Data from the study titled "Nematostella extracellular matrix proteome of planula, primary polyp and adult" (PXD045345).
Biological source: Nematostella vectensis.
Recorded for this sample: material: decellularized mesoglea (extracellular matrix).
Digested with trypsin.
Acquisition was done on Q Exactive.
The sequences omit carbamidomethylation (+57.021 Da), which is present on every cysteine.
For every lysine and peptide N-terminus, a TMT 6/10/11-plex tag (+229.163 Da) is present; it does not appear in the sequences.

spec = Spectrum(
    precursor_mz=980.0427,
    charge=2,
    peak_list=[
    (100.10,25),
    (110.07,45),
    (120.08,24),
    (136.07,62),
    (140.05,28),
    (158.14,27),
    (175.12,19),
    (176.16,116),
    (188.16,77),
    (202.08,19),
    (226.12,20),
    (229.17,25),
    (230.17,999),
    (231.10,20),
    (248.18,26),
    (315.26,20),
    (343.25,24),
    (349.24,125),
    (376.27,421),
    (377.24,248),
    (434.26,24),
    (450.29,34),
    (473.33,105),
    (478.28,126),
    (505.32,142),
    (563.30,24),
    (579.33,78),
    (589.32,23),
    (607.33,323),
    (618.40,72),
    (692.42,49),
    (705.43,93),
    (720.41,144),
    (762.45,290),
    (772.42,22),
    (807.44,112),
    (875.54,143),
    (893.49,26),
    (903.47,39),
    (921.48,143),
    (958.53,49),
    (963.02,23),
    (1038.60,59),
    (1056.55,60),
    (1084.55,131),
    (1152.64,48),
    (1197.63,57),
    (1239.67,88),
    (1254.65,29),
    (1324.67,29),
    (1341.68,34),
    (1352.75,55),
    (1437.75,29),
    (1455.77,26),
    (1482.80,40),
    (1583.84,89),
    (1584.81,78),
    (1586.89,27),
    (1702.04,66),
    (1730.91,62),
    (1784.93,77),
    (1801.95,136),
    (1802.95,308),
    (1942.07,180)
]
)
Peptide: FTELSNYLGSLEK, probability 99%
PTMs: only the fixed ones
Formula: C84[13C]8H145N17[15N]2O27
Precursor error: -3.0 ppm
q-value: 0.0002
Protein's organism: Nematostella vectensis
Annotated peaks:
y_1+ 376.27
y_2+ 505.32
y_3+ 618.40
y_4+ 705.43
y_5+ 762.45
y_6+ 875.54
y_7+ 1038.60
y_8+ 1152.64
y_9+ 1239.67
y_10+ 1352.75
b_1+ 377.24
b_2+ 478.28
b_3+ 607.33
b_4+ 720.41
b_5+ 807.44
b_6+ 921.48
b_7+ 1084.55
b_8+ 1197.63
b_9+ 1254.65
b_10+ 1341.68
b_3-H2O+ 589.32
b_6-H2O+ 903.47
b_10-NH3+ 1324.67
a_1+ 349.24
a_2+ 450.29
a_3+ 579.33
a_4+ 692.42
a_6+ 893.49
a_7+ 1056.55
internal SN 202.08
internal TE 231.10
imm(F) 120.08
imm(Y) 136.07
whole tag 230.17